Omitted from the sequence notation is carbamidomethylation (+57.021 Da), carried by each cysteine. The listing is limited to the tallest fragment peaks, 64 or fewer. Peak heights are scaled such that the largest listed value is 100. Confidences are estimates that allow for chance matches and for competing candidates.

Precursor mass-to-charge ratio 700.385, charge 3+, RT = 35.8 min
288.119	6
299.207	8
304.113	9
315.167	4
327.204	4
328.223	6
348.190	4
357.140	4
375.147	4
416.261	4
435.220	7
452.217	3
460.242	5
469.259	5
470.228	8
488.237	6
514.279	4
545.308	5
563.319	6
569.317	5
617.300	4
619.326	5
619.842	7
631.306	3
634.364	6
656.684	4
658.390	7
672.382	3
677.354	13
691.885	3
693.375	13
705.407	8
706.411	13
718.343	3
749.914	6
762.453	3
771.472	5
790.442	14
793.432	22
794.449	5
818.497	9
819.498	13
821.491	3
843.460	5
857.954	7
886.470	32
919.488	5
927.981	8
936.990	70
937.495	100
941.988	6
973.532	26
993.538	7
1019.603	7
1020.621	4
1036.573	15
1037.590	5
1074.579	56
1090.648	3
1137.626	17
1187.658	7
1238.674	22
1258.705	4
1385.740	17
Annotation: 288.12 int. TGE; 328.22 b(3); 348.19 y(4); 435.22 y(5); 469.26 y(9)++; 545.31 y(6)-H2O; 563.32 y(6); 569.32 y(11)++; 619.84 y(12)++; 677.35 y(7); 693.38 y(13)++; 749.91 y(14)++; 790.44 y(8); 793.43 y(15)++; 843.46 b(8)-H2O; 857.95 y(16)++; 886.47 y(17)++; 927.98 y(18)-H2O++; 936.99 y(18)++; 937.50 y(18)++ isotope; 993.54 y(19)++; 1036.57 y(10); 1137.63 y(11); 1238.67 y(12); 1385.74 y(13)
Top hit: LLTGESLFTTVFLNKSGSGK (99%)
Modifications: none
Molecular formula: C95H155N23O30
Monoisotopic mass: 2098.1310 Da
Intensity explained: 60%
Cleavages seen: 16 of 19
Order not shown by the fragments: G17-K20

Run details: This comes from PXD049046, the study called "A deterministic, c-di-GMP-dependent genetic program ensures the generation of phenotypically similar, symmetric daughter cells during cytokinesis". This one is from Myxococcus xanthus. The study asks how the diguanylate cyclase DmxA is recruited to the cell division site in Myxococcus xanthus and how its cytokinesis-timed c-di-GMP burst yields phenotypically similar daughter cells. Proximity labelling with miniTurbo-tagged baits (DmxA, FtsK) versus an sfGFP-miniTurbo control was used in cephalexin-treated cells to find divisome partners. Digested with trypsin. Spectra were acquired by HCD fragmentation; the instrument was Orbitrap Exploris 480.